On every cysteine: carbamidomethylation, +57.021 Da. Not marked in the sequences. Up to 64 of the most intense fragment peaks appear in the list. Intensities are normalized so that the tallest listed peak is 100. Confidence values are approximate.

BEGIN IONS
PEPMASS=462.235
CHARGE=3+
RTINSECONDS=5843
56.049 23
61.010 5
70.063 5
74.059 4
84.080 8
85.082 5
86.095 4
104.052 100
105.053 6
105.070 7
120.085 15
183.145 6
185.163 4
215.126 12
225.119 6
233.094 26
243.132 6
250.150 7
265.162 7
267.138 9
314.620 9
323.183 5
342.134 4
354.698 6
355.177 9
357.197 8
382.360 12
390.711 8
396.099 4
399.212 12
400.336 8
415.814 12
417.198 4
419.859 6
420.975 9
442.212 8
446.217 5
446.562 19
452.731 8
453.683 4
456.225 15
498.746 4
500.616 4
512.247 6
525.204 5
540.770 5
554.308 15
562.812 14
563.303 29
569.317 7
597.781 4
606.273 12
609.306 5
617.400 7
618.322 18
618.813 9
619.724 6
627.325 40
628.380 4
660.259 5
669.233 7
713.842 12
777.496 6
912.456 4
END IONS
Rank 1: no reliable match
Measured neutral mass: 1383.683 Da

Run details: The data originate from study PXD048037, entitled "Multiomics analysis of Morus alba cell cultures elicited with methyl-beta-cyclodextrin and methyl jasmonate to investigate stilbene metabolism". The sample is from Morus alba. Sample conditions: material: suspension culture cells; extract: total protein, phenol extraction, tryptic digest. Enzyme: trypsin. Fragmentation was carried out by CID, with 6550 iFunnel Q-TOF LC/MS as the instrument.